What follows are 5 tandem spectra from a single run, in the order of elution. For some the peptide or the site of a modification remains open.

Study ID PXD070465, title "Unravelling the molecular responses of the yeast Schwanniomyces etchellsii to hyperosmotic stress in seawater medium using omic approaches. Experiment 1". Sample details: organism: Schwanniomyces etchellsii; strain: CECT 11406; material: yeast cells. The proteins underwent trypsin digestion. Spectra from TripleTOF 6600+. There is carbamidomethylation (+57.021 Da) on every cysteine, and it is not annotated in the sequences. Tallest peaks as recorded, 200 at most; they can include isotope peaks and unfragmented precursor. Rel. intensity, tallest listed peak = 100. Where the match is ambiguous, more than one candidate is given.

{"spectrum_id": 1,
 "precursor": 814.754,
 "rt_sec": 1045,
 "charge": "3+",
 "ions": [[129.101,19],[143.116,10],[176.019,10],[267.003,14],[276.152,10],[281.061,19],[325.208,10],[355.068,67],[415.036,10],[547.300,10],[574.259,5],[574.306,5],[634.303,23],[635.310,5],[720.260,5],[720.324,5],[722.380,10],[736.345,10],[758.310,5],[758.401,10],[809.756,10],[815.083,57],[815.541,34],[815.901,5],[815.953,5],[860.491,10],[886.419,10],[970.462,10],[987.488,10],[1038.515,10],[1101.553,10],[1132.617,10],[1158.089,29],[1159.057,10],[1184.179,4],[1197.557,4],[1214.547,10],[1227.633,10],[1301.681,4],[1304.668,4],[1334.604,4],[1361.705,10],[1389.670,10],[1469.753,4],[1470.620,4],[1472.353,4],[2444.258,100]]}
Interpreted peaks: y1-18 at 129.101, y2 at 276.152, y5 at 634.303, y5 isotope at 635.310, y7 at 860.491
Peptide: KIQTGGPDGDLGSNEILLSRDEK (0.60)

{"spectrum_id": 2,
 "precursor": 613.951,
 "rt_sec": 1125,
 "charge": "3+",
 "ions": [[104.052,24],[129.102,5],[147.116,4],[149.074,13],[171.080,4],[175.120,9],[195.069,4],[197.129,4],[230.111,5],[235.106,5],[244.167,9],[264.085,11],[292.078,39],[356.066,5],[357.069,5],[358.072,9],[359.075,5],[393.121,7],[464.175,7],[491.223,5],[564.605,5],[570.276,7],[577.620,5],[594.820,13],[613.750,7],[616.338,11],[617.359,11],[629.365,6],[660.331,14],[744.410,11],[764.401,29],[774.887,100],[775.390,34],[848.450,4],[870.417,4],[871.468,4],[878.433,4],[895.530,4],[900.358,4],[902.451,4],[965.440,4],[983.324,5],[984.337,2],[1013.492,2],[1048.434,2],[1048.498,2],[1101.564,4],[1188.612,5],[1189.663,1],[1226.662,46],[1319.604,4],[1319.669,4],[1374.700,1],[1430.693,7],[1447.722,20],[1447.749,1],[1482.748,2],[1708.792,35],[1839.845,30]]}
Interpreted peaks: immonium M at 104.052, y1 at 175.120, a2 at 264.085, b2 at 292.078, b3 at 393.121, y10^2 at 594.820, y5 at 616.338, y11^2 at 660.331, y13^2 at 774.887, y13^2 isotope at 775.390, b8 at 983.324, y10 at 1188.612, y11 at 1319.669, y12-17 at 1430.693, y12 at 1447.722, y14 at 1708.792, parent at 1839.845
Peptide: MCTQMSDEIKDVNIR (0.99)

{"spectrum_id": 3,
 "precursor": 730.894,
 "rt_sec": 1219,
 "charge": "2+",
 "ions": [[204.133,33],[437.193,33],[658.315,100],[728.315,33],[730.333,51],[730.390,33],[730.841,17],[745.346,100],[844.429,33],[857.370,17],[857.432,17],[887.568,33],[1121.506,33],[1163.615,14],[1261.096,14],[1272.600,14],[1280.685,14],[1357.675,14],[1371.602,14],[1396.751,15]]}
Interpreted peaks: y6 at 658.315, y7-17 at 728.315, y7 at 745.346, y8 at 844.429, y10 at 1121.506
Peptide: LLLYNVSPGENNK (0.90)

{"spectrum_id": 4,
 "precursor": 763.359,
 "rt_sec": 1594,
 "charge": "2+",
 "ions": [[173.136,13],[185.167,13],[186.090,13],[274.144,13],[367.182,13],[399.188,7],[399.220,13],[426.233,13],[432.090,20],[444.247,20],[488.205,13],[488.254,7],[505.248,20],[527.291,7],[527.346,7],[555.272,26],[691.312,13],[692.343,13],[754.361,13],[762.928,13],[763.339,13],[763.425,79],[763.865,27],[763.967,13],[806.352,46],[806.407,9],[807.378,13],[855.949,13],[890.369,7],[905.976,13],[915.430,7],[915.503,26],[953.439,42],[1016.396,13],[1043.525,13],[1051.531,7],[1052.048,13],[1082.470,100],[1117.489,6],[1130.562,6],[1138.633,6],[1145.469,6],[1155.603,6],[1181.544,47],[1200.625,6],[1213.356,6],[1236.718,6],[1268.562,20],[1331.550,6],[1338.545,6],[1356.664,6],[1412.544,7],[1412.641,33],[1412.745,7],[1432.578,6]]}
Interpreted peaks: b5-18 at 426.233, b5 at 444.247, y4 at 505.248, b6-18 at 555.272, parent-18^2 at 754.361, y6 at 806.352, y7 at 953.439, y8 at 1082.470, y9 at 1181.544, y10 at 1268.562, y12 at 1412.641
Peptide: IGSSVEFDWCAVR (0.99)

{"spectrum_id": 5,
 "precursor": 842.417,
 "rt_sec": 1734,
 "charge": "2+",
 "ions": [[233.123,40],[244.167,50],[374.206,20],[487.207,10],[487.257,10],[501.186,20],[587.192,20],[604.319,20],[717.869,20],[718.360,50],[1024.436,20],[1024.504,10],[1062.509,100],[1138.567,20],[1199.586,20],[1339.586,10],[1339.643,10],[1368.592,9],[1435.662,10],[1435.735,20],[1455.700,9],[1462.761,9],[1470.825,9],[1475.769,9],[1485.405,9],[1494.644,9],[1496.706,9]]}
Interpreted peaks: y2 at 244.167, internal PYL at 374.206, y4 at 487.257, b5-18 at 604.319, y12^2 at 718.360, y9 at 1062.509, y12 at 1435.735
Peptide: TFPYLPYSDLENPK (0.90)